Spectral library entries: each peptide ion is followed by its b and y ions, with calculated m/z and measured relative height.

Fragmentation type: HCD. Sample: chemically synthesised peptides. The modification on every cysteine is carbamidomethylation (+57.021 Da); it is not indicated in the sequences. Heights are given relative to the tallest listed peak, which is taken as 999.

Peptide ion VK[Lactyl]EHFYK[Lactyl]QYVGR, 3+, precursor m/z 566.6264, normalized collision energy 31
> 1269.637 <2> "y9"
> 1204.600 <16> "b8"
> 1132.579 <61> "y8"
> 1076.541 <79> "b7"
> 985.510 <136> "y7"
> 876.425 <97> "b6"
> 822.447 <170> "y6"
> 799.902 <99> "y11++"
> 713.362 <147> "b5"
> 699.844 <83> "y10++"
> 635.322 <23> "y9++"
> 622.331 <307> "y5"
> 602.803 <7> "b8++"
> 566.793 <215> "y8++"
> 566.293 <999> "b4"
> 538.774 <68> "b7++"
> 494.272 <485> "y4"
> 411.727 <49> "y6++"
> 331.209 <172> "y3"
> 300.192 <36> "b2"
> 283.650 <14> "b4++"
> 247.640 <4> "y4++"
> 232.140 <151> "y2"
> 175.119 <324> "y1"

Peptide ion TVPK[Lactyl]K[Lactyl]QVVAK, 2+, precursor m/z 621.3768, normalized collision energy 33
> 1041.630 <525> "y8"
> 1024.604 <6> "b8"
> 944.578 <79> "y7"
> 744.461 <129> "y6"
> 570.853 <5> "y9++"
> 544.345 <40> "y5"
> 521.319 <999> "y8++"
> 498.292 <102> "b4"
> 472.792 <24> "y7++"
> 416.287 <22> "y4"
> 317.218 <45> "y3"
> 298.176 <88> "b3"
> 218.150 <138> "y2"
> 201.123 <119> "b2"
> 147.113 <94> "y1"

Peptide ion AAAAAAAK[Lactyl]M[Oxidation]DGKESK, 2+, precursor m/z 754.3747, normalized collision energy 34
> 498.267 <120> "b7"
> 427.230 <277> "b6"
> 356.193 <441> "b5"
> 285.156 <689> "b4"
> 234.145 <40> "y2"
> 214.119 <999> "b3"
> 147.113 <333> "y1"
> 143.081 <507> "b2"

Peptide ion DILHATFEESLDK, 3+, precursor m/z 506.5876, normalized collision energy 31
> 1143.532 <6> "b10"
> 1056.500 <40> "b9"
> 1039.494 <335> "y9"
> 968.457 <125> "y8"
> 927.457 <125> "b8"
> 867.409 <141> "y7"
> 798.414 <132> "b7"
> 720.341 <487> "y6"
> 651.346 <572> "b6"
> 645.322 <343> "y11++"
> 591.298 <693> "y5"
> 588.780 <392> "y10++"
> 550.298 <327> "b5"
> 520.251 <20> "y9++"
> 479.261 <287> "b4"
> 464.232 <21> "b8++"
> 462.256 <791> "y4"
> 399.711 <19> "b7++"
> 375.224 <241> "y3"
> 342.202 <280> "b3"
> 326.177 <66> "b6++"
> 275.653 <10> "b5++"
> 262.140 <999> "y2"
> 240.134 <29> "b4++"
> 231.632 <18> "y4++"
> 229.118 <864> "b2"
> 147.113 <564> "y1"

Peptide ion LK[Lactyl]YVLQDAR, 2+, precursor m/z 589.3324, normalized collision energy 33
> 1064.573 <92> "y8"
> 864.457 <999> "y7"
> 701.394 <282> "y6"
> 602.326 <227> "y5"
> 576.339 <16> "b4"
> 532.790 <17> "y8++"
> 489.242 <78> "y4"
> 477.271 <101> "b3"
> 361.183 <38> "y3"
> 314.207 <317> "b2"
> 246.156 <259> "y2"
> 175.119 <61> "y1"

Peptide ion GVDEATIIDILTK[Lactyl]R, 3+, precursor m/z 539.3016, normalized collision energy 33
> 1215.731 <14> "y10"
> 1144.694 <61> "y9"
> 1043.646 <98> "y8"
> 930.562 <391> "y7"
> 914.447 <39> "b9"
> 817.478 <812> "y6"
> 702.451 <377> "y5"
> 686.336 <69> "b7"
> 589.367 <989> "y4"
> 573.251 <82> "b6"
> 476.283 <999> "y3"
> 472.204 <39> "b5"
> 401.167 <38> "b4"
> 375.235 <185> "y2"
> 351.729 <8> "y5++"
> 295.187 <66> "y4++"
> 272.124 <97> "b3"
> 238.645 <34> "y3++"
> 175.119 <196> "y1"
> 157.097 <185> "b2"

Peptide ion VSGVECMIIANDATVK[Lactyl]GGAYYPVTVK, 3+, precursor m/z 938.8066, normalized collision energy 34
> 1254.673 <277> "y11"
> 1054.557 <492> "y10"
> 997.535 <197> "y9"
> 869.477 <176> "y7"
> 706.413 <380> "y6"
> 543.350 <999> "y5"
> 347.229 <475> "y3"
> 246.181 <128> "y2"
> 244.129 <91> "b3"
> 187.108 <130> "b2"
> 147.113 <812> "y1"

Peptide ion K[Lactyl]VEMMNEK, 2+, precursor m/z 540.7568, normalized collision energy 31
> 934.401 <2> "b7"
> 880.390 <505> "y7"
> 781.322 <999> "y6"
> 691.315 <10> "b5"
> 652.279 <300> "y5"
> 560.275 <46> "b4"
> 521.239 <227> "y4"
> 429.234 <206> "b3"
> 390.198 <233> "y3"
> 300.192 <312> "b2"
> 276.155 <88> "y2"
> 261.123 <62> "y4++"
> 147.113 <478> "y1"